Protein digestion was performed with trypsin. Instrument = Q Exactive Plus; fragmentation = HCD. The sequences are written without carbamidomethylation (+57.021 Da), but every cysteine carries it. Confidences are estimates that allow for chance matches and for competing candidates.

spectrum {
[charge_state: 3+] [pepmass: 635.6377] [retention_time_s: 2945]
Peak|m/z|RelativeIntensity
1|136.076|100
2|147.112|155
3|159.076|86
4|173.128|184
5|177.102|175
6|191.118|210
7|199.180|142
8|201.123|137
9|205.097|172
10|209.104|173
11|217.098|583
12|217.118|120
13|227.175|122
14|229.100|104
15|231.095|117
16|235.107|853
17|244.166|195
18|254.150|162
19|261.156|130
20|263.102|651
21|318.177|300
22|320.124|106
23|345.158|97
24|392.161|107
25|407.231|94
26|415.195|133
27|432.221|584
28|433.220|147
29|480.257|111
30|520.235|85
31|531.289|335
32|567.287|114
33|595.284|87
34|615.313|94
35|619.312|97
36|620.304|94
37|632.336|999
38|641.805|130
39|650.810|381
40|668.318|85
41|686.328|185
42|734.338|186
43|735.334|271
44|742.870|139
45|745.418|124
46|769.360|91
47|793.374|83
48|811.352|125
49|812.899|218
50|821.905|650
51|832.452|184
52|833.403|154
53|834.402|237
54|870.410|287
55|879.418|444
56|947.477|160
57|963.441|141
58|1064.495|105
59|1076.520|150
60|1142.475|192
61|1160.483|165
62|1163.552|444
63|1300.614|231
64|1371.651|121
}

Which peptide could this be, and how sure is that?
FDGTIAHSEDSITVNGNK
Confidence: secure

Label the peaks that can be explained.
  147.112 y1
  159.076 int GT
  173.128 int SI-CO
  201.123 int SI
  209.104 int AH
  235.107 a2
  261.156 y2
  263.102 b2
  318.177 y3
  320.124 b3
  415.195 b8²⁺
  432.221 y4
  531.289 y5
  615.313 y6-NH3
  632.336 y6
  641.805 y12-H2O²⁺
  650.810 y12²⁺
  686.328 y13²⁺
  742.870 y14²⁺
  745.418 y7
  812.899 y16-H2O²⁺
  821.905 y16²⁺
  832.452 y8
  870.410 y17-H2O²⁺
  879.418 y17²⁺
  947.477 y9
  1076.520 y10
  1142.475 b11-H2O
  1160.483 b11
  1163.552 y11
  1300.614 y12
  1371.651 y13

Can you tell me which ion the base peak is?
The peak at m/z 632.336 is the ion y6, which here means the last 6 residues (TVNGNK), charge 1+.